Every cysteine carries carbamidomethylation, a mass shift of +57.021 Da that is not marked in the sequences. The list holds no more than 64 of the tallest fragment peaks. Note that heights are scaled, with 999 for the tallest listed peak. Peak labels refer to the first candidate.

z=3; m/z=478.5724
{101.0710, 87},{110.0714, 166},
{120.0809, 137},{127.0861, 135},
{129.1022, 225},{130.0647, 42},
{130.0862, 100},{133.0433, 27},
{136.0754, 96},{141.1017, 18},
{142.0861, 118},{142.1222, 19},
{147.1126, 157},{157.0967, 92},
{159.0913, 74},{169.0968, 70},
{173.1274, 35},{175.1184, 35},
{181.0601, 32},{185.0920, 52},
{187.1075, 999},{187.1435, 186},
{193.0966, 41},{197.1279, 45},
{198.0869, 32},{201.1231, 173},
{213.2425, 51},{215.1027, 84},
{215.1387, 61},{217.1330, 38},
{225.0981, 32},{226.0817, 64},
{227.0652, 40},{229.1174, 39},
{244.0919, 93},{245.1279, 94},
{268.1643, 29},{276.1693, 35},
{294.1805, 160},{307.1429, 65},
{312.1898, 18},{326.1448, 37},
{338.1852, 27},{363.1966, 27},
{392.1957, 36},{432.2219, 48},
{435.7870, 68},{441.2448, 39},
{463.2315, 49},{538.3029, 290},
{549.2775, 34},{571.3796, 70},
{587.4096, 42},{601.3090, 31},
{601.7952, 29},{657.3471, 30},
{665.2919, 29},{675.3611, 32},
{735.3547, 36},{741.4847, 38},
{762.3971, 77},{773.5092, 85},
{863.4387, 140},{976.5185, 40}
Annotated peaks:
- immonium Q, 101.07
- immonium H, 110.07
- immonium F, 120.08
- y1-H2O, 129.10
- y1-NH3, 130.09
- y1, 147.11
- a2, 187.11
- internal IT-CO, 187.14
- internal IT-H2O, 197.13
- internal DI-CO, 201.12
- b2, 215.10
- internal IT, 215.14
- internal PF-CO, 217.13
- internal SH, 225.10
- internal DI, 229.12
- internal QD, 244.09
- internal PF, 245.13
- y2-H2O, 276.17
- y2, 294.18
- internal TSH, 326.14
- y5++, 338.19
- internal PFF, 392.20
- y7++, 432.22
- y3, 441.24
- y4, 538.30
- y10-H2O++, 601.31
- y10-NH3++, 601.80
- y5, 675.36
- y6, 762.40
- y7, 863.44
- y8, 976.52
Rank 1: DVQDITSHPFFK
ID confidence: 99%
Formula: C66H96N16O20
Bond coverage: 9 of 11
Protein match: non-specific serine/threonine protein kinase (DPMN_097458, A0A9D4LBT6)
Species: Dreissena polymorpha
Residues the ladder does not order: D1-V2, Q3-D4

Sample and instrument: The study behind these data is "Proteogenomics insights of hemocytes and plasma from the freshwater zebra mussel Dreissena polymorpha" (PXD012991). Source species: Dreissena polymorpha. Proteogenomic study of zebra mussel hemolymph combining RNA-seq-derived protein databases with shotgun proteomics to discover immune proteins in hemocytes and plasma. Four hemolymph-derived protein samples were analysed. The proteins had been digested by trypsin. Source instrument: Q Exactive.